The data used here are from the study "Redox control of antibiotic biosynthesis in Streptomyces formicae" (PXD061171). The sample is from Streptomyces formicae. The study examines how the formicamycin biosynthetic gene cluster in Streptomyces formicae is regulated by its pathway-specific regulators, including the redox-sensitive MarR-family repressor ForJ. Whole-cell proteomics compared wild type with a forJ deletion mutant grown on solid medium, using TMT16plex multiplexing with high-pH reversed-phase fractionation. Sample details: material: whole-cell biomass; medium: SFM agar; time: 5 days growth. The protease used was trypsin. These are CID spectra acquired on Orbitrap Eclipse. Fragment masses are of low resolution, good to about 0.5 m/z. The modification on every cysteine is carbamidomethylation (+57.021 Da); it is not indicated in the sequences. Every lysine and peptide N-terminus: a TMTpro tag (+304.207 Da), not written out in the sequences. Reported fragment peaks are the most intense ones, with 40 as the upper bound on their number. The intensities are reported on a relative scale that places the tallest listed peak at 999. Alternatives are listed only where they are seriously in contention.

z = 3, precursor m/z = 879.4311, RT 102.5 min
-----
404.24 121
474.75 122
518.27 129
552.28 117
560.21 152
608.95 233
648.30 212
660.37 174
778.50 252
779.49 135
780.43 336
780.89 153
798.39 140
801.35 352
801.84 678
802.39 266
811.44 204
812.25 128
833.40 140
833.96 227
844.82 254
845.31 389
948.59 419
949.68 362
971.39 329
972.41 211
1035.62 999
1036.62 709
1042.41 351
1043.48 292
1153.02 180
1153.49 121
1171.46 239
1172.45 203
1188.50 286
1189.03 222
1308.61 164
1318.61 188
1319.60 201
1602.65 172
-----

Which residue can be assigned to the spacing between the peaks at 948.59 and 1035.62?
The distance between the peaks is 87.03, which fits the residue mass of serine (S), 87.03.

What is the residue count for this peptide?
A total of 20 residues.

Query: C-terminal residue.
R, arginine.

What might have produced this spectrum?
LVFNVASPWFEACYDEAASR
Certainty: 99%
Close rivals: none close

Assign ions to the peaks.
y4 = 404.24, y6 +DE = 648.30, y7 +Y = 811.44, y8 +C = 971.39, y9 +A = 1042.41, y10 +E = 1171.46, y13²⁺ +PWF = 801.84, y14²⁺ +S = 845.31, b4 = 778.50, b6 +VA = 948.59, b7 +S = 1035.62, b7²⁺ = 518.27, b11²⁺ = 798.39, b12²⁺ +A = 833.40, b17²⁺ = 1153.02, b18²⁺ +A = 1188.50, y10-H2O = 1153.49, y11 or b9 = 1318.61, b4 isotope = 779.49, y7 isotope = 812.25, y8 isotope = 972.41, b7 isotope = 1036.62, y9 isotope = 1043.48, y10 isotope = 1172.45

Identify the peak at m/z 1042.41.
The peak at m/z 1042.41 comes from y9, that is, the last 9 residues (ACYDEAASR), charge 1+.